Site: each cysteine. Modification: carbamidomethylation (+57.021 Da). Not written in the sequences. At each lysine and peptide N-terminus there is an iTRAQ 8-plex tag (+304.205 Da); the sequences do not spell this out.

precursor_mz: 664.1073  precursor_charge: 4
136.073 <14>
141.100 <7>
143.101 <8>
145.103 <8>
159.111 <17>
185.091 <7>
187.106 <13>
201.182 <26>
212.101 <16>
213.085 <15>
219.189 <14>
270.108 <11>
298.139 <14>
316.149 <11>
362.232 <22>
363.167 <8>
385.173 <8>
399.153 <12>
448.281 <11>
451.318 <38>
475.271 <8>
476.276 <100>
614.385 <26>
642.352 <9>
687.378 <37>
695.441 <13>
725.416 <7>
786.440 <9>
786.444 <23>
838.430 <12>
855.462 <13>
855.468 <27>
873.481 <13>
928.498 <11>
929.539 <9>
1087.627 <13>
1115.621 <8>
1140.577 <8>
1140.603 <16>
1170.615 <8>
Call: GNPNVSVESVILPDGEQYK [0.99]
PTMs: only the fixed ones | Elemental formula: C103[13C]14H189N29[15N]2O38 | Mass error: -8.3 ppm | Explained intensity: 67% | Bond coverage: 9 of 18 | Measured neutral mass: 2652.400 Da | Residues whose order the peaks leave open: P3-N4, V7-L12, P13-D14, G15-Q17
Peak assignments: 136.073 [imm. Y] | 159.111 [int(VS-CO)] | 185.091 [int(PD-CO)] | 187.106 [int(VS)] | 212.101 [int(NP)] | 213.085 [int(PD)] | 270.108 [int(PDG)] | 298.139 [int(SVE-H2O)] | 316.149 [int(SVE)] | 362.232 [b1] | 399.153 [int(PDGE)] | 448.281 [a2] | 451.318 [y1] | 476.276 [b2] | 614.385 [y2] | 687.378 [b4] | 725.416 [y3-NH3] | 786.440 [b5] | 855.462 [b6-H2O] | 873.481 [b6] | 928.498 [y5] | 1140.577 [y7] | 1170.615 [b9-H2O]

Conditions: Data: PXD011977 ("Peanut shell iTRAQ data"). Species of origin: Arachis hypogaea. Sample details: run type: fraction series; material: shell; extract: high-pH reversed-phase peptide fraction; itraq channels: mixed treatment conditions. Peptides were generated by digestion with trypsin. These spectra were measured on TripleTOF 5600.